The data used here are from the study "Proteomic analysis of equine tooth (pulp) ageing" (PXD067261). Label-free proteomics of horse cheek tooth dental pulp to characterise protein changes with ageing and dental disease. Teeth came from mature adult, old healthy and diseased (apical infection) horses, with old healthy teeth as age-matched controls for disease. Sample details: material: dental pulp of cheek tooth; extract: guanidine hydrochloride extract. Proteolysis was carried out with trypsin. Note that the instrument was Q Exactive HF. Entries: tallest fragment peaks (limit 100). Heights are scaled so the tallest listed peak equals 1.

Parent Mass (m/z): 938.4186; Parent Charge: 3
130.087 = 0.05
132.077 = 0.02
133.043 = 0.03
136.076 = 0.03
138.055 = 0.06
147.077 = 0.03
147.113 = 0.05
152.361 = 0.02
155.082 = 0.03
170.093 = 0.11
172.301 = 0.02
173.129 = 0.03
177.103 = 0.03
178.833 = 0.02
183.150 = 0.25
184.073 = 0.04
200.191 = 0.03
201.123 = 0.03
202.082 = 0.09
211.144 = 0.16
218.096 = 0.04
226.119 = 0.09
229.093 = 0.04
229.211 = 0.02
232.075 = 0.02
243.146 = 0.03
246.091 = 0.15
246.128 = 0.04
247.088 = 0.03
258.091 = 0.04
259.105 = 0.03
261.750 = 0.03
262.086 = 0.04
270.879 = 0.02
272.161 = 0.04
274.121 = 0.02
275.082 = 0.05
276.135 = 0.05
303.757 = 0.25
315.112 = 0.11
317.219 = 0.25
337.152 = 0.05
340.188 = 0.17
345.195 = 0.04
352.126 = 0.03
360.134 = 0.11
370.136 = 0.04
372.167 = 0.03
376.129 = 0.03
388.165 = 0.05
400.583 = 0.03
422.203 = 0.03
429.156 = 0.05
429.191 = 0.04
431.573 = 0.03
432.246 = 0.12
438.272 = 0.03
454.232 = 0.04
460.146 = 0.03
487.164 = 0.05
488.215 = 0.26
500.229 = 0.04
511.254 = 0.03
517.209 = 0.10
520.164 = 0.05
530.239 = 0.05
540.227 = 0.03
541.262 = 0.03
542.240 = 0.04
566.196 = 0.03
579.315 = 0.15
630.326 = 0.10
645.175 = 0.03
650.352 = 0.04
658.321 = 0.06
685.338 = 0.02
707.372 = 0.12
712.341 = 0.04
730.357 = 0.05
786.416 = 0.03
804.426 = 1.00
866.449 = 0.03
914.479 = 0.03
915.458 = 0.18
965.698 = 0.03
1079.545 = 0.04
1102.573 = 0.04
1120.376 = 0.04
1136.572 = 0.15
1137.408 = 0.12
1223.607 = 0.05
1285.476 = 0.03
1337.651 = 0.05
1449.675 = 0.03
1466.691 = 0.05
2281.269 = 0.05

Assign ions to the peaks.
147.113 [y1 +K], 317.219 [y3 +GL], 432.246 [y4 +D], 579.315 [y5 +F], 650.352 [y6 +A], 707.372 [y7 +G], 804.426 [y8 +P], 1079.545 [y10 +FQ], 1136.572 [y11 +G], 1223.607 [y12 +S], 1337.651 [y13 +N], 1466.691 [y14 +E], 246.091 [b2 +NM], 360.134 [b3 +N], 520.164 [b4 +C(cam)], 1137.408 [b10], 130.087 [y1-NH3], 786.416 [y8-H2O], 914.479 [y9-H2O], 915.458 [y9-NH3], 1449.675 [y14-NH3], 218.096 [a2], 155.082 [int PG], 183.150 [int PL-CO], 184.073 [int NS-H2O], 202.082 [int NS], 211.144 [int PL], 226.119 [int QP], 229.093 [int GGN], 246.128 [int C(cam)I-CO], 247.088 [int NC(cam)-CO], 259.105 [int NSG], 262.086 [int M(ox)GG], 274.121 [int C(cam)I], 275.082 [int NC(cam)], 276.135 [int FQ], 340.188 [int PLE], 376.129 [int M(ox)GGN], 388.165 [int NC(cam)I], 454.232 [int NPLE], 488.215 [int PGAFD], 517.209 [int NC(cam)IE], 541.262 [int PLENS], 133.043 [imm. C(cam)]

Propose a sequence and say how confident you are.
{"NMNC(cam)IEM(ox)GGNPLENSGFQPGAFDGLK": "98%"}

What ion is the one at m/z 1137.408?
The peak at m/z 1137.408 is the ion b10, which here means the first 10 residues (NMNCIEMGGN), charge 1+.

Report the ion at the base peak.
The annotation at m/z 804.426 is y8, which stands for the last 8 residues (PGAFDGLK), charge 1+.